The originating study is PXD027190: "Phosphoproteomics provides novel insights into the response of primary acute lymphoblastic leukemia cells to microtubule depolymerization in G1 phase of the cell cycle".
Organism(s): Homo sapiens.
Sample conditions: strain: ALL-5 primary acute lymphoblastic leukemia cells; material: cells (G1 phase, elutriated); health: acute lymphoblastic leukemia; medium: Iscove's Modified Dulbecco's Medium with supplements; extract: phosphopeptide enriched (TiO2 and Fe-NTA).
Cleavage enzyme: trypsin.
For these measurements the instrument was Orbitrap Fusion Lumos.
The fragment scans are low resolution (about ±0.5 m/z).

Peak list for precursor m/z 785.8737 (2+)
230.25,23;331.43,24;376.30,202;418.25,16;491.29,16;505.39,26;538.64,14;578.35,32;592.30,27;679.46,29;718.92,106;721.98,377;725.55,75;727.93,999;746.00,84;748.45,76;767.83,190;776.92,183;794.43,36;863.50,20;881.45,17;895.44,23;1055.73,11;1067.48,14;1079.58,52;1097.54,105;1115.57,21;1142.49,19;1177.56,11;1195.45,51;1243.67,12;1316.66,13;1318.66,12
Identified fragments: 376.30 -> y1 +K[TMT6plex], 491.29 -> y2 +D, 578.35 -> y3 +S, 725.55 -> y4 +F, 331.43 -> b1 +[TMT6plex]-T, 418.25 -> b2 +S, 505.39 -> b3 +S, 592.30 -> b4 +S, 679.46 -> b5 +S, 1195.45 -> b9, 794.43 -> y5-H3PO4, 881.45 -> y6-H3PO4, 1142.49 -> y9-H3PO4, 748.45 -> b6-H3PO4, 895.44 -> b7-H3PO4, 1097.54 -> b9-H3PO4, 1177.56 -> b9-H2O, 776.92 -> precursor-H2O++
Candidate: [TMT6plex]-TSSSSS[Phospho]FSDK[TMT6plex] (strong); or [TMT6plex]-TSSSS[Phospho]SFSDK[TMT6plex] (very weak)
Modifications: a TMT 6/10/11-plex tag on the N-terminus, phosphorylation on S6 and a TMT 6/10/11-plex tag on K10
Theoretical neutral mass: 1569.7329 Da
Cleavages seen: 9 of 9
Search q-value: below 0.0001
Protein match: Protein ENL (MLLT1, Q03111)
Residues: 318-327
Precursor neutral mass: 1569.733 Da